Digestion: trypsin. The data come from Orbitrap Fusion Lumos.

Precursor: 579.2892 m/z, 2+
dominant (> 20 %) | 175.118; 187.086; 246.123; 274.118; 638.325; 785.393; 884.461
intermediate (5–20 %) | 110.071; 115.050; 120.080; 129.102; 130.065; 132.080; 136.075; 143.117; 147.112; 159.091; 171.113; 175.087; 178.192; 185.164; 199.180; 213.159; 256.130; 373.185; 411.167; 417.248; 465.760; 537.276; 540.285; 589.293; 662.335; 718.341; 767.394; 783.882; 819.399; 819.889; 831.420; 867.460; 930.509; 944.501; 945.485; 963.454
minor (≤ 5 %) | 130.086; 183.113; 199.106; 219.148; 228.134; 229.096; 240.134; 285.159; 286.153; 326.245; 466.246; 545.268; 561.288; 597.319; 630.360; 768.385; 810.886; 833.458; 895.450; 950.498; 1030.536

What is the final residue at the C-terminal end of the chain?
Arginine (R)

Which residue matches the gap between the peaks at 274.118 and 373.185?
The spacing of 99.067 matches valine (V), whose residue mass is 99.068.

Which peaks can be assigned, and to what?
- 175.118: y1+ +R
- 537.276: y4+ +YAQ
- 638.325: y5+ +T
- 785.393: y6+ +F
- 884.461: y7+ +V
- 274.118: b2+ +SW
- 373.185: b3+ +V
- 286.153: y2-NH3+
- 246.123: a2+
- 120.080: F immonium
- 136.075: Y immonium
- 159.091: W immonium

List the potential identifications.
SWVFTYAQR
Estimated confidence: 0.99
Competing matches: none close

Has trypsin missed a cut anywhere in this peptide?
Count: 0.

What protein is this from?
SPRY domain-containing protein 4 (SPRYD4, Q8WW59), residues 121 to 129.

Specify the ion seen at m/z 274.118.
m/z 274.118 is assigned as b2+, that is, the first 2 residues (SW), charge 1+.